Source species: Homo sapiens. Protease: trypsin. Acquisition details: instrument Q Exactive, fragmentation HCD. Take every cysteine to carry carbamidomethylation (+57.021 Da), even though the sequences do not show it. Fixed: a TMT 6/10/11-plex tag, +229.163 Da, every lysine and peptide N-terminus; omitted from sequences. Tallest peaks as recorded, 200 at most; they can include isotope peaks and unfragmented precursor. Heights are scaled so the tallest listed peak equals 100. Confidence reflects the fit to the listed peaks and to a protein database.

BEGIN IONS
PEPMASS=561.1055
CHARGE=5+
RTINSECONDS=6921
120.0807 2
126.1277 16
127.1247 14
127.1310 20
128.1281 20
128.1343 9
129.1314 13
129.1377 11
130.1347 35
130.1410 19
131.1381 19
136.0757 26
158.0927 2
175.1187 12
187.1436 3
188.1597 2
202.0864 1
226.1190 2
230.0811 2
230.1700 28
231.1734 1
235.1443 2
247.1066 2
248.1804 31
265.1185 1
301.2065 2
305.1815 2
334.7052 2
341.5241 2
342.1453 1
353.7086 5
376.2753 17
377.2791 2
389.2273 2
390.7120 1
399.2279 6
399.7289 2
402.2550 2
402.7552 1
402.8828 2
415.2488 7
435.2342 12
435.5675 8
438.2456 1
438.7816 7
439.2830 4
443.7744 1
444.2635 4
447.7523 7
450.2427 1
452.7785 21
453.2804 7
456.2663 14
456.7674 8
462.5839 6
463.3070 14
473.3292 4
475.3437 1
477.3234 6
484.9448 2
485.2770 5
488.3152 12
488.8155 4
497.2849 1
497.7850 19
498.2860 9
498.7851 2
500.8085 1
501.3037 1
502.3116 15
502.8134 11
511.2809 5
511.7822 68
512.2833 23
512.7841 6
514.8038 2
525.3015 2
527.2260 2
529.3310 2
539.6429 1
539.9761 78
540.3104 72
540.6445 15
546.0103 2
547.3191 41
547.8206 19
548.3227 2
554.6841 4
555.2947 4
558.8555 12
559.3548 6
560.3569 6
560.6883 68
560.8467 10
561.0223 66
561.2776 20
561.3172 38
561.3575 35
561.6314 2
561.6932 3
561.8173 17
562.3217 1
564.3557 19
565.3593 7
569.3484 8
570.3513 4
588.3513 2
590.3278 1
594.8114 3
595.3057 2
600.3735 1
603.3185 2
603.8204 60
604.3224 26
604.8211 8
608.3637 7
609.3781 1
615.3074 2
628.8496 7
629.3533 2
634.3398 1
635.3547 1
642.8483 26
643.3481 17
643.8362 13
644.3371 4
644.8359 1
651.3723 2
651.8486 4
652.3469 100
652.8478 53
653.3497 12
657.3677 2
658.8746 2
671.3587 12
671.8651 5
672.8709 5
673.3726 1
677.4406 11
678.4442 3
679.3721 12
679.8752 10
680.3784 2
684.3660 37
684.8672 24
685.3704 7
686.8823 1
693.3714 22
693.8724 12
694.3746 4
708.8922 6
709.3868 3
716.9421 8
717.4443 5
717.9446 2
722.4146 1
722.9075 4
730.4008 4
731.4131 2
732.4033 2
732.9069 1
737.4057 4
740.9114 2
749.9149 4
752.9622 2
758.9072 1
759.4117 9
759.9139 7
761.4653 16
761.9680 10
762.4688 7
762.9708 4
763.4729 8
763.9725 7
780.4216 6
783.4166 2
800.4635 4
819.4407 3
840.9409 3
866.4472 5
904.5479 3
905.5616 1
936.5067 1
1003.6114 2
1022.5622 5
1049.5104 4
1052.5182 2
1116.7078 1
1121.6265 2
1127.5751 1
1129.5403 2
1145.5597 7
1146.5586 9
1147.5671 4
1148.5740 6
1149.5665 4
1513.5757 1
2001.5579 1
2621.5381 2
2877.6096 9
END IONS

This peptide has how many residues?
Number of residues: 20.

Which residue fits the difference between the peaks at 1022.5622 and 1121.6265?
For a gap of 99.0643, the match is valine (V), with residue mass 99.0684.

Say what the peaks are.
376.28 -> y1 +K, 477.32 -> y2 +T, 608.36 -> y3 +M, 737.41 -> y4 +E, 866.45 -> y5 +E, 341.52 -> y6+++ +R, 555.29 -> y7++ +S, 603.82 -> y8++ +P, 402.88 -> y8+++, 652.35 -> y9++ +P, 435.23 -> y9+++, 708.89 -> y10++ +L, 759.41 -> y11++ +T, 840.94 -> y12++ +Y, 415.25 -> b2 +GQ, 334.71 -> b4++ +PR, 399.23 -> b5++ +E, 447.75 -> b6++ +P, 1022.56 -> b7 +Q, 511.78 -> b7++, 1121.63 -> b8 +V, 642.85 -> b9++ +Y, 693.37 -> b10++ +T, 749.91 -> b11++ +L, 594.81 -> y8-H2O++, 595.31 -> y8-NH3++, 643.84 -> y9-NH3++, 651.37 -> b4-NH3, 780.42 -> b5-NH3, 390.71 -> b5-NH3++, 634.34 -> b9-NH3++, 684.37 -> b10-H2O++, 740.91 -> b11-H2O++, 226.12 -> int. QP, 247.11 -> int. YT-H2O, 265.12 -> int. YT, 438.25 -> int. PPSR, 136.08 -> Y immonium, 230.17 -> whole tag, 126.13 -> tag reporter, 127.12 -> tag reporter, 127.13 -> tag reporter, 128.13 -> tag reporter, 128.13 -> tag reporter, 129.13 -> tag reporter, 129.14 -> tag reporter, 130.13 -> tag reporter, 130.14 -> tag reporter, 131.14 -> tag reporter, 231.17 -> whole tag 13C, 377.28 -> y1 13C, 399.73 -> b5++ 13C, 435.57 -> y9+++ 13C, 512.28 -> b7++ 13C, 512.78 -> b7++ 13C2, 604.32 -> y8++ 13C, 604.82 -> y8++ 13C2, 643.35 -> b9++ 13C, 644.34 -> y9-NH3++ 13C, 644.84 -> y9-NH3++ 13C2, 652.85 -> y9++ 13C, 653.35 -> y9++ 13C2, 684.87 -> b10-H2O++ 13C, 685.37 -> b10-H2O++ 13C2, 693.87 -> b10++ 13C, 694.37 -> b10++ 13C2, 759.91 -> y11++ 13C

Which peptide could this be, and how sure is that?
{"GQPREPQVYTLPPSREEMTK": "almost certain, 99%"}